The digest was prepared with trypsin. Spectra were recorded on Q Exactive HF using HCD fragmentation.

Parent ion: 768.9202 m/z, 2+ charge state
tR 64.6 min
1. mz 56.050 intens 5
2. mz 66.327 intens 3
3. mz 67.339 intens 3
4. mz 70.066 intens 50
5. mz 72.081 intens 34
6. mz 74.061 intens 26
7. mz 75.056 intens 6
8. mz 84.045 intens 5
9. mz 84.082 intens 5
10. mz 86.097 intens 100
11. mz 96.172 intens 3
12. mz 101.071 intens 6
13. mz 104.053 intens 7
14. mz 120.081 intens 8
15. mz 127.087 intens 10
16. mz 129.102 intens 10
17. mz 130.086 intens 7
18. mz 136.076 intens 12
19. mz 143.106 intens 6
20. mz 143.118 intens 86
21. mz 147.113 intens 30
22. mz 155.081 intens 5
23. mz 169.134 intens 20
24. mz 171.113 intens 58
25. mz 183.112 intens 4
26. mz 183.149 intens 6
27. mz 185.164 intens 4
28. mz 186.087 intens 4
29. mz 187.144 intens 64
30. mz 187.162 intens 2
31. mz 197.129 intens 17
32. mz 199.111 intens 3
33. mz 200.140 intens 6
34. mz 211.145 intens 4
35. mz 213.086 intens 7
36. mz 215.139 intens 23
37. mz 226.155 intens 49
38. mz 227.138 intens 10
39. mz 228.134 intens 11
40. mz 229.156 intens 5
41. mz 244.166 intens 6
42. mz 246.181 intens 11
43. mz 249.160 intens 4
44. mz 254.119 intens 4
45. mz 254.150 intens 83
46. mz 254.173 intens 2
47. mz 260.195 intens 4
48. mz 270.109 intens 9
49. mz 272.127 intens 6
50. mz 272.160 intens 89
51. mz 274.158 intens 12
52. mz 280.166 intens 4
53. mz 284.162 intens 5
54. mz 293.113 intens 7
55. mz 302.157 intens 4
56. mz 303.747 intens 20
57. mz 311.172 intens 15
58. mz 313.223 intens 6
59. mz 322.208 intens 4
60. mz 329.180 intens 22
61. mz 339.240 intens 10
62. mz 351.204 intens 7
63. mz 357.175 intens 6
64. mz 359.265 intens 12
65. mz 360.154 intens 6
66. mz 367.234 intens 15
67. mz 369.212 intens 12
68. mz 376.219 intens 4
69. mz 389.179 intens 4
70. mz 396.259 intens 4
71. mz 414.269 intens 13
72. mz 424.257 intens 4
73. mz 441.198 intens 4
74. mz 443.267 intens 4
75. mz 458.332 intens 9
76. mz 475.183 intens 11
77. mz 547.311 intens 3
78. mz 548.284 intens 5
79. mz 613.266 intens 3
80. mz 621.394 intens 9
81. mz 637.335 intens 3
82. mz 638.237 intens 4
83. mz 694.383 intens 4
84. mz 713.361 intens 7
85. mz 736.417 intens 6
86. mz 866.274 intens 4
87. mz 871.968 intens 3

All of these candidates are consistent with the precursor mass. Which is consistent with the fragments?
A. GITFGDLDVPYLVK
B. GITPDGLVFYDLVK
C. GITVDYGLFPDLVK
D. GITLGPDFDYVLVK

It's D: GITLGPDFDYVLVK.

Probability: 99%
Explained peaks:
m/z 70.07: immonium P
m/z 72.08: immonium V
m/z 74.06: immonium T
m/z 84.08: immonium K-NH3
m/z 86.10: immonium L/I
m/z 120.08: immonium F
m/z 127.09: internal GP-CO
m/z 129.10: y1-H2O
m/z 130.09: y1-NH3
m/z 136.08: immonium Y
m/z 143.12: a2
m/z 147.11: y1
m/z 155.08: internal GP
m/z 171.11: b2
m/z 187.14: internal IT-CO
m/z 197.13: internal IT-H2O
m/z 213.09: internal PD
m/z 215.14: internal IT
m/z 229.16: y2-NH3
m/z 244.17: a3
m/z 246.18: y2
m/z 254.15: b3-H2O
m/z 270.11: internal GPD
m/z 272.16: b3
m/z 359.27: y3
m/z 360.15: internal PDF
m/z 367.23: b4-H2O
m/z 369.21: internal TLGP
m/z 424.26: b5-H2O
m/z 458.33: y4
m/z 475.18: internal PDFD
m/z 548.28: y9++
m/z 621.39: y5
m/z 736.42: y6